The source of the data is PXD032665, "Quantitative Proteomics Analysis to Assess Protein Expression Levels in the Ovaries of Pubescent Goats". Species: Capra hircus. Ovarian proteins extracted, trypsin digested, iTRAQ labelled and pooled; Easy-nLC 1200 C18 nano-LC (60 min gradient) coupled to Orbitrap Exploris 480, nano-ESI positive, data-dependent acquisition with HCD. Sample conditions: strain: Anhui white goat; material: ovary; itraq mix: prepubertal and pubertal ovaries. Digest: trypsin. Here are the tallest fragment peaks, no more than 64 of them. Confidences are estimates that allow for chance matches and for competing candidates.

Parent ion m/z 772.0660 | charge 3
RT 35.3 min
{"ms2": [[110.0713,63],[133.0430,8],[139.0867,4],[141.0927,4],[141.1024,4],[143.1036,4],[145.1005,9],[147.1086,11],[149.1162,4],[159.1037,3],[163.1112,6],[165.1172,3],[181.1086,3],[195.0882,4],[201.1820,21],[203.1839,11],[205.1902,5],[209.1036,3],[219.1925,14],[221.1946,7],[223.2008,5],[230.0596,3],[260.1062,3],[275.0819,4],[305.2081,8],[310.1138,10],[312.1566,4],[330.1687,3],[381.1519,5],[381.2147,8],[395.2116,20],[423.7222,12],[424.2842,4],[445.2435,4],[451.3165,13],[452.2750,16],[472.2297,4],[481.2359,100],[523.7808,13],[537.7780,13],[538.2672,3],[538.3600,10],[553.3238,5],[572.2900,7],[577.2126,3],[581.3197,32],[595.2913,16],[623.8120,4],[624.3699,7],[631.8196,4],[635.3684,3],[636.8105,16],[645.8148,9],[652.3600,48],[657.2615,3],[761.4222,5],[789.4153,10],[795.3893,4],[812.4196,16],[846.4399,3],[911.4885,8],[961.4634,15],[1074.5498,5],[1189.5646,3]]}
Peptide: (+304.21)-FEAHGDIN(+0.98)TIVC(+57.02)NSK(+304.21), high, 99%
Modified residues: an iTRAQ 8-plex tag on the N-terminus, deamidation on N8, carbamidomethylation on C12 and an iTRAQ 8-plex tag on K15
Monoisotopic mass: 2313.1885 Da
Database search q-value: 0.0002
Precursor neutral mass: 2313.176 Da
Residues whose order the peaks leave open: C12-S14
Fragment matches: 481.24 b(6)++, 110.07 immonium H, 652.36 b(3), 581.32 b(2), 395.21 b(4)++, 636.81 b(9)-H2O++, 812.42 y(4), 595.29 b(8)++, 452.28 b(1), 961.46 b(6), 451.32 y(1), 537.78 b(7)++, 423.72 b(5)++, 789.42 b(4), 310.11 int HGD, 645.81 b(9)++, 911.49 y(5), 133.04 immonium C(cam), 761.42 a(4), 553.32 a(2), 381.15 int AHGD, 1074.55 b(7), 472.23 b(6)-H2O++, 195.09 int HG, 795.39 y(4)-NH3, 275.08 int C(+57.02)N, 424.28 a(1), 260.11 int VC(+57.02), 209.10 int AH, 635.37 y(3)-NH3, 1189.56 b(8), 846.44 b(5), 181.11 int AH-CO